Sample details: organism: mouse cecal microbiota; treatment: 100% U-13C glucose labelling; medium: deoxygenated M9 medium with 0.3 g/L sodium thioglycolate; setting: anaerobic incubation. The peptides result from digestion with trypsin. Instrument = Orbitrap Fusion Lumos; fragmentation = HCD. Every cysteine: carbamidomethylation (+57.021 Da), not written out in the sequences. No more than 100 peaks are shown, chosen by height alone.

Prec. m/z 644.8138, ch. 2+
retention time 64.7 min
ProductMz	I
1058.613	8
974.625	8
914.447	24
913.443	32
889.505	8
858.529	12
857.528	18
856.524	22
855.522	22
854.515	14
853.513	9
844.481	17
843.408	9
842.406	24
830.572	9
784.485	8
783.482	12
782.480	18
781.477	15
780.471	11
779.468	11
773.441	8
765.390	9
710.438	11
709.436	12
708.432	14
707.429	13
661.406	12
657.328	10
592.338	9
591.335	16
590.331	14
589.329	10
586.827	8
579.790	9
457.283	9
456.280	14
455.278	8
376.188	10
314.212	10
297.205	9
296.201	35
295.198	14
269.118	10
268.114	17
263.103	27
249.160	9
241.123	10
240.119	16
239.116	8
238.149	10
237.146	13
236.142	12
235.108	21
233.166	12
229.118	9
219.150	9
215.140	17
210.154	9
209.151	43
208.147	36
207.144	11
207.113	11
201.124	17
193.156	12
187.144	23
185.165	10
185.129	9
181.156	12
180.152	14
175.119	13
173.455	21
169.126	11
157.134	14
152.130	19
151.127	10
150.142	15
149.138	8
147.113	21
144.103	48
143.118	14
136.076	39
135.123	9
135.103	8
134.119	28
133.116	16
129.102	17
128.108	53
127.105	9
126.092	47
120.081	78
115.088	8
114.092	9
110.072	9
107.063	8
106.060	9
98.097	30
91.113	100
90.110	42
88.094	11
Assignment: FDIANADFTFK 99%
Modified residues: none | Calculated monoisotopic mass: 1287.6136 Da | Bond coverage: 5 of 10
Annotated peaks: 120.081 Imm-F, 129.102 y1-18, 147.113 y1, 235.108 a2, 263.103 b2, 376.188 b3, 657.328 y5, 842.406 y7, 843.408 y7+i, 913.443 y8, 914.447 y8+i